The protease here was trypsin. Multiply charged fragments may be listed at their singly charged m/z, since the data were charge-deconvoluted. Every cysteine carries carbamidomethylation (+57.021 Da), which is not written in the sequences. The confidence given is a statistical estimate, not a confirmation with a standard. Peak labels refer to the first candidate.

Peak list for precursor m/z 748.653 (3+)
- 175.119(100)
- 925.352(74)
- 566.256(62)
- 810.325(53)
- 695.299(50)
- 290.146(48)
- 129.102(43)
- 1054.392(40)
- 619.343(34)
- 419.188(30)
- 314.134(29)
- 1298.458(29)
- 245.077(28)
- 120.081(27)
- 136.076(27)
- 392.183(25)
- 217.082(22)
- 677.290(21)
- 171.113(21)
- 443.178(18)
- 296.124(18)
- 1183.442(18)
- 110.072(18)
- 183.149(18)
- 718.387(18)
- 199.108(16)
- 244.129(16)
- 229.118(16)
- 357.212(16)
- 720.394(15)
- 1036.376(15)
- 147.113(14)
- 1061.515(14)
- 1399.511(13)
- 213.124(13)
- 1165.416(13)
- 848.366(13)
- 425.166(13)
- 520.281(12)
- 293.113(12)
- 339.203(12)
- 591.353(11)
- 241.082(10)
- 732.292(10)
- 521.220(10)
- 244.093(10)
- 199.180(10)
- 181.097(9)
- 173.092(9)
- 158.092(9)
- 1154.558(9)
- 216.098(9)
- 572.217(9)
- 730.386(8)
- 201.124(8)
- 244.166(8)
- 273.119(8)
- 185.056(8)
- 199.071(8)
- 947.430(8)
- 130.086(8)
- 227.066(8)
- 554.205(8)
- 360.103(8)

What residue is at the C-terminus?
R, arginine.

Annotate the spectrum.
175.12 y1 +R; 290.15 y2 +D; 419.19 y3 +E; 566.26 y4 +F; 695.30 y5 +E; 810.33 y6 +D; 925.35 y7 +D; 1054.39 y8 +E; 1183.44 y9 +E; 1298.46 y10 +D; 1399.51 y11 +T; 357.21 b3 +KVE; 520.28 b4 +Y; 619.34 b5 +V; 1061.52 b9; 158.09 y1-NH3; 273.12 y2-NH3; 677.29 y5-H2O; 1036.38 y8-H2O; 1165.42 y9-H2O; 339.20 b3-H2O; 591.35 a5; 171.11 PT-CO internal; 181.10 PT-H2O internal; 199.07 TD-H2O internal; 199.11 PT internal; 201.12 VE-CO internal; 217.08 TD internal; 227.07 DE-H2O internal; 229.12 VE internal; 245.08 DE internal; 293.11 EY internal; 296.12 PTD-H2O internal; 314.13 PTD internal; 360.10 EDD internal; 392.18 VEY internal; 443.18 EPTD internal; 521.22 EYVE internal; 572.22 PTDEE internal; 120.08 immonium F; 136.08 immonium Y

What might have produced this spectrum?
1. KVEYVEPTDEEDDEFEDR, 0.99

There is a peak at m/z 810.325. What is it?
mz=810.325; ion=y6; description=the last 6 residues (DEFEDR), charge 1+

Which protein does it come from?
SFRICE_011331 (SFRICE_011331, A0A2H1WQ29, Spodoptera frugiperda), residues 977 to 994 (shared; other genes: 1).